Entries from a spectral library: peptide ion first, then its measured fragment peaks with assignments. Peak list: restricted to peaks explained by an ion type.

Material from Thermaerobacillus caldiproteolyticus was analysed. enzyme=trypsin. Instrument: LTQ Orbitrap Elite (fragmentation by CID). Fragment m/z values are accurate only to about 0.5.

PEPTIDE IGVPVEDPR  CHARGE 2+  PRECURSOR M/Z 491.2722
mass_to_charge=171.11 rel=3 assignment=b(2)+
mass_to_charge=175.28 rel=4 assignment=y(1)+
mass_to_charge=270.16 rel=17 assignment=b(3)+
mass_to_charge=272.18 rel=100 assignment=y(2)+
mass_to_charge=339.18 rel=7 assignment=a(4)+
mass_to_charge=356.73 rel=34 assignment=y(6)++
mass_to_charge=406.17 rel=8 assignment=y(7)++
mass_to_charge=482.01 rel=21 assignment=parent-H2O++
mass_to_charge=615.37 rel=4 assignment=y(5)+
mass_to_charge=710.40 rel=96 assignment=b(7)+
mass_to_charge=711.37 rel=27 assignment=b(7)+ 13C
mass_to_charge=712.41 rel=84 assignment=y(6)+
mass_to_charge=713.38 rel=24 assignment=y(6)+ 13C
ID confidence: 0.99

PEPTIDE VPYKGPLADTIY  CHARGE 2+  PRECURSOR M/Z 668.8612
mass_to_charge=295.08 rel=15 assignment=y(2)+
mass_to_charge=360.17 rel=6 assignment=b(3)+
mass_to_charge=396.28 rel=3 assignment=y(3)+
mass_to_charge=471.47 rel=24 assignment=b(9)++
mass_to_charge=488.25 rel=9 assignment=b(4)+
mass_to_charge=521.92 rel=49 assignment=b(10)++
mass_to_charge=545.28 rel=4 assignment=b(5)+
mass_to_charge=578.50 rel=100 assignment=b(11)++
mass_to_charge=619.47 rel=59 assignment=y(11)++
mass_to_charge=660.01 rel=13 assignment=parent-H2O++
mass_to_charge=727.42 rel=5 assignment=a(7)+
mass_to_charge=755.39 rel=22 assignment=b(7)+
mass_to_charge=756.53 rel=9 assignment=b(7)+ 13C
mass_to_charge=826.39 rel=24 assignment=b(8)+
mass_to_charge=827.48 rel=9 assignment=b(8)+ 13C
mass_to_charge=849.40 rel=8 assignment=y(8)+
mass_to_charge=941.54 rel=46 assignment=b(9)+
mass_to_charge=942.59 rel=13 assignment=b(9)+ 13C
mass_to_charge=977.46 rel=6 assignment=y(9)+
mass_to_charge=1024.52 rel=10 assignment=b(10)-H2O+
mass_to_charge=1042.56 rel=43 assignment=b(10)+
mass_to_charge=1043.56 rel=18 assignment=b(10)+ 13C
mass_to_charge=1140.62 rel=8 assignment=y(10)+
mass_to_charge=1155.61 rel=11 assignment=b(11)+
mass_to_charge=1156.75 rel=10 assignment=b(11)+ 13C
ID confidence: 0.99

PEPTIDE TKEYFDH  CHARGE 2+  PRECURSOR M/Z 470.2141
mass_to_charge=156.03 rel=9 assignment=y(1)+
mass_to_charge=212.09 rel=8 assignment=b(2)-H2O+
mass_to_charge=230.12 rel=26 assignment=b(2)+
mass_to_charge=271.26 rel=7 assignment=y(2)+
mass_to_charge=341.19 rel=7 assignment=b(3)-H2O+
mass_to_charge=359.19 rel=15 assignment=b(3)+
mass_to_charge=360.16 rel=3 assignment=b(3)+ 13C
mass_to_charge=418.17 rel=16 assignment=y(3)+
mass_to_charge=419.69 rel=18 assignment=y(6)++
mass_to_charge=461.37 rel=78 assignment=parent-H2O++
mass_to_charge=581.26 rel=38 assignment=y(4)+
mass_to_charge=582.40 rel=13 assignment=y(4)+ 13C
mass_to_charge=692.27 rel=26 assignment=y(5)-H2O+
mass_to_charge=693.45 rel=11 assignment=y(5)-H2O+ 13C
mass_to_charge=710.35 rel=100 assignment=y(5)+
mass_to_charge=711.33 rel=41 assignment=y(5)+ 13C
mass_to_charge=784.39 rel=22 assignment=b(6)+
mass_to_charge=785.58 rel=9 assignment=b(6)+ 13C
ID confidence: 0.99

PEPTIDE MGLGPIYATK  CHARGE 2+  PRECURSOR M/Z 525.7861
mass_to_charge=189.00 rel=18 assignment=b(2)+
mass_to_charge=274.14 rel=9 assignment=a(3)+
mass_to_charge=302.09 rel=23 assignment=b(3)+
mass_to_charge=319.16 rel=6 assignment=y(3)+
mass_to_charge=331.14 rel=5 assignment=a(4)+
mass_to_charge=359.13 rel=10 assignment=b(4)+
mass_to_charge=431.71 rel=19 assignment=y(8)++
mass_to_charge=460.27 rel=9 assignment=y(9)++
mass_to_charge=482.27 rel=11 assignment=y(4)+
mass_to_charge=516.50 rel=96 assignment=parent-H2O++
mass_to_charge=692.40 rel=48 assignment=y(6)+
mass_to_charge=693.39 rel=17 assignment=y(6)+ 13C
mass_to_charge=749.46 rel=100 assignment=y(7)+
mass_to_charge=750.43 rel=25 assignment=y(7)+ 13C
mass_to_charge=862.53 rel=18 assignment=y(8)+
mass_to_charge=863.53 rel=6 assignment=y(8)+ 13C
mass_to_charge=904.51 rel=4 assignment=b(9)+
mass_to_charge=919.55 rel=31 assignment=y(9)+
mass_to_charge=920.57 rel=14 assignment=y(9)+ 13C
ID confidence: 0.99